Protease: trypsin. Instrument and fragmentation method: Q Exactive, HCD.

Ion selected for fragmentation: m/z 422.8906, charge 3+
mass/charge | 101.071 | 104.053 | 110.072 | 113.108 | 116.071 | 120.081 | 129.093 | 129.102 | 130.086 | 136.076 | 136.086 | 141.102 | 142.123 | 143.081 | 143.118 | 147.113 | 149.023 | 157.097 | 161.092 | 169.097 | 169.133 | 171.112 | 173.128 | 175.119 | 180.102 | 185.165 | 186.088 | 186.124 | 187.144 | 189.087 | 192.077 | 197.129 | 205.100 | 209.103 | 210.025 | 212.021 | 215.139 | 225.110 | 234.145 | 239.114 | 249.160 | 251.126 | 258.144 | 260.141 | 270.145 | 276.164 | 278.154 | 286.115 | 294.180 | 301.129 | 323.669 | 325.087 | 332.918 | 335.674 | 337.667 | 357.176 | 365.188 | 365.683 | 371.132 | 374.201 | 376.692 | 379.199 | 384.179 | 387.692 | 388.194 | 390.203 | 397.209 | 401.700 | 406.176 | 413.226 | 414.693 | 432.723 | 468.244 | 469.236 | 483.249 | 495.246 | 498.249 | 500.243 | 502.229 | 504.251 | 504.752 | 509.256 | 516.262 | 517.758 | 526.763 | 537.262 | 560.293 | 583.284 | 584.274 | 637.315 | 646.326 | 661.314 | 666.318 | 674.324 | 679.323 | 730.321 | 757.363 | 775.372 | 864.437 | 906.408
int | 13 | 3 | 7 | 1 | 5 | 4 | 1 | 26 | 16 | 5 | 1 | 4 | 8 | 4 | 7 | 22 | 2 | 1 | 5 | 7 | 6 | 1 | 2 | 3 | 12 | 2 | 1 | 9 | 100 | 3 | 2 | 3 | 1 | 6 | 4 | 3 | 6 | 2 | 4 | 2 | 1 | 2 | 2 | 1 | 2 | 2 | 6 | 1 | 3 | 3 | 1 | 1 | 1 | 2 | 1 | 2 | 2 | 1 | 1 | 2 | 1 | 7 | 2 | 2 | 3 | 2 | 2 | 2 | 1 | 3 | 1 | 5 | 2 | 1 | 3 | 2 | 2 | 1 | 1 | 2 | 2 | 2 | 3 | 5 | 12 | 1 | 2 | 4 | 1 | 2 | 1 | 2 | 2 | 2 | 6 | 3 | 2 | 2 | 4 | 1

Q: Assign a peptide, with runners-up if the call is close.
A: TISTK(+57.02)YHTMK 0.90

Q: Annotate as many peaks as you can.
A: 104.05: immonium M, 110.07: immonium H, 129.10: y1-H2O, 130.09: y1-NH3, 136.08: immonium Y, 147.11: y1, 161.09: int. ST-CO, 187.14: a2, 189.09: int. ST, 197.13: b2-H2O, 215.14: b2, 239.11: int. HT, 260.14: y2-H2O, 278.15: y2, 301.13: int. YH, 374.20: int. STK(+57.02), 379.20: y3, 432.72: y6++, 483.25: y7++, 498.25: y4-H2O, 516.26: y4, 517.76: y8-H2O++, 526.76: y8++, 661.31: y5-H2O, 679.32: y5, 864.44: y6